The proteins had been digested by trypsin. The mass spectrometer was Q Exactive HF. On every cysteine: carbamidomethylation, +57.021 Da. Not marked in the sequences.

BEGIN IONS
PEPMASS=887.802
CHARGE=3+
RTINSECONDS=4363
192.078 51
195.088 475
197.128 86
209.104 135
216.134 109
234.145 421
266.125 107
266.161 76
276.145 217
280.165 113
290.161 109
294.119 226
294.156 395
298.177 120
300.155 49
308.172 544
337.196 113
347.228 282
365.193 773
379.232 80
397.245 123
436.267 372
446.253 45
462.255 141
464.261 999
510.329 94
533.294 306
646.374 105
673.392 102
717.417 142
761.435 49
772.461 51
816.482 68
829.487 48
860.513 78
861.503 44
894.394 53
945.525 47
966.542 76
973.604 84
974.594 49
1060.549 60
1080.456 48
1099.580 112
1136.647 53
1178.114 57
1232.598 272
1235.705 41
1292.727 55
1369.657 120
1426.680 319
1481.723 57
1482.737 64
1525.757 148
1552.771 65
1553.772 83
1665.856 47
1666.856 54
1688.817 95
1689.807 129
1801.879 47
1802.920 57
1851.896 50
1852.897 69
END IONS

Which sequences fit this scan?
VAHGVPVTVLYVGHGDDEVAIADLSK [confident]

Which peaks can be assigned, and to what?
  195.088 internal HG
  197.128 internal VP
  209.104 internal AH
  216.134 y2-H2O+
  234.145 y2+
  266.125 internal AHG
  280.165 internal PVT-H2O
  290.161 b3-H2O+
  294.156 internal HGV
  298.177 internal PVT
  300.155 internal EVA
  308.172 b3+
  337.196 a4+
  347.228 y3+
  365.193 b4+
  397.245 internal VPVT
  436.267 a5+
  446.253 b5-H2O+
  462.255 y4+
  464.261 b5+
  510.329 internal PVTVL
  533.294 y5+
  646.374 y6+
  673.392 internal PVTVLY
  717.417 y7+
  761.435 b8+
  816.482 y8+
  945.525 y9+
  1060.549 y10+
  1099.580 y21++
  1136.647 b11+
  1232.598 y12+
  1235.705 b12+
  1292.727 b13+
  1369.657 y13+
  1426.680 y14+
  1525.757 y15+
  1688.817 y16+
  1689.807 y16+ isotope
  1801.879 y17+

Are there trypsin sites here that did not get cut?
No.

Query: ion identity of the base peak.
m/z 464.261 = b5+; the first 5 residues (VAHGV), charge 1+.

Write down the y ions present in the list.
y2, y3, y4, y5, y6, y7, y8, y9, y10, y12, y13, y14, y15, y16, y17 and y21.

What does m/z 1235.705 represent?
m/z 1235.705 = b12+; the first 12 residues (VAHGVPVTVLYV), charge 1+.